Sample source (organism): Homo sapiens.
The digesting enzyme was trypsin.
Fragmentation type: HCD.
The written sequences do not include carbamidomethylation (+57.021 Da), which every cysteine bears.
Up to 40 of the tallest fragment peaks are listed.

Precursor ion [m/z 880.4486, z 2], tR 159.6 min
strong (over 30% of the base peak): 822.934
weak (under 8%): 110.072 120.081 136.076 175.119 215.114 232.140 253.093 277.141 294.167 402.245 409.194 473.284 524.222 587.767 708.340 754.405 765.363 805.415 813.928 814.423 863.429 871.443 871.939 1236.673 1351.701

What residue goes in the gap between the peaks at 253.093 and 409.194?
The gap equals 156.101 and corresponds to arginine (R), which has a residue mass of 156.101.

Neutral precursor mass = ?
From (m/z − 1.00728) × 2 we get 1758.883 Da.

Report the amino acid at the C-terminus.
Arginine (R).

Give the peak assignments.
175.119 y1 +R | 232.140 y2 +G | 402.245 y4 +GI | 473.284 y5 +A | 1236.673 y11 | 1351.701 y12 +D | 754.405 y13++ +R | 822.934 y14++ +H | 253.093 b2 +DH | 409.194 b3 +R | 524.222 b4 +D | 587.767 b9++ | 708.340 b12++ +LAG | 215.114 y2-NH3 | 813.928 y14-H2O++ | 814.423 y14-NH3++ | 871.443 precursor-H2O++ | 871.939 precursor-NH3++ | 294.167 int(HR) | 110.072 imm H | 120.081 imm F

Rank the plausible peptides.
DHRDNLEFFLAGIGR
Reliability: confident

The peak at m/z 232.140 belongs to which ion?
mz=232.140; ion=y2; description=the last 2 residues (GR), charge 1+

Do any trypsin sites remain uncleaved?
1 found, after R3.

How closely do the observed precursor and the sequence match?
From the calculated m/z, 880.4474, an error of +1.4 ppm follows.